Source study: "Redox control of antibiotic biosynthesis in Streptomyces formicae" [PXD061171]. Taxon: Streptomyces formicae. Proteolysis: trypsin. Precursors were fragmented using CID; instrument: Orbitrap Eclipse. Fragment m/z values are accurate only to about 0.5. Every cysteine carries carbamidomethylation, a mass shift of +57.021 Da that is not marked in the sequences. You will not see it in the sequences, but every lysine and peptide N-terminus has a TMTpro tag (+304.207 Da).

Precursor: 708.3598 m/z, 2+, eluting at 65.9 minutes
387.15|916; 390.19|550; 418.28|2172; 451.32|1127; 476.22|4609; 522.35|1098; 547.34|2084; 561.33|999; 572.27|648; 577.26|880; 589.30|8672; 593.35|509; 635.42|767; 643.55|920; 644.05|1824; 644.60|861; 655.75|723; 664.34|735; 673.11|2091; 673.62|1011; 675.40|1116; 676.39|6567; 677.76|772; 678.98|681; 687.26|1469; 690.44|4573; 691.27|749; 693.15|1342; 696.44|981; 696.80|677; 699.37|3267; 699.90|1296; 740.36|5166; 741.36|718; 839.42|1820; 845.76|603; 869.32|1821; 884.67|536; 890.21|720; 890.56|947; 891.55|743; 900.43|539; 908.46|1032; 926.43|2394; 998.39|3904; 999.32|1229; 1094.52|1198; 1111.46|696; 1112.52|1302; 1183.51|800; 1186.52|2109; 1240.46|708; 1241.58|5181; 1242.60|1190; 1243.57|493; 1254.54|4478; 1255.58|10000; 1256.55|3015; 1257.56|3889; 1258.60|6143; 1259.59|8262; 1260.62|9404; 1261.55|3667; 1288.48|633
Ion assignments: b3 = 676.39; b7 = 1241.58; y5 = 740.36; y7 = 998.39; p-H2O 2+ = 699.37; b5 = 926.43; b1 = 418.28; b2 = 547.34; y6 = 869.32; b4 = 839.42; b6 = 1112.52; y7 iso1 = 999.32; b6-H2O = 1094.52; b7 iso1 = 1242.60; b5-H2O = 908.46; y4 = 577.26; y5 iso1 = 741.36; a1 = 390.19
Proposed peptides:
- IEEYSWER (99%)
PTMs: only the fixed ones; Elemental formula: C58[13C]7H95N13[15N]2O20; Monoisotopic mass: 1414.7053 Da; Precursor mass error: -0.2 ppm; Protein's organism: Streptomyces formicae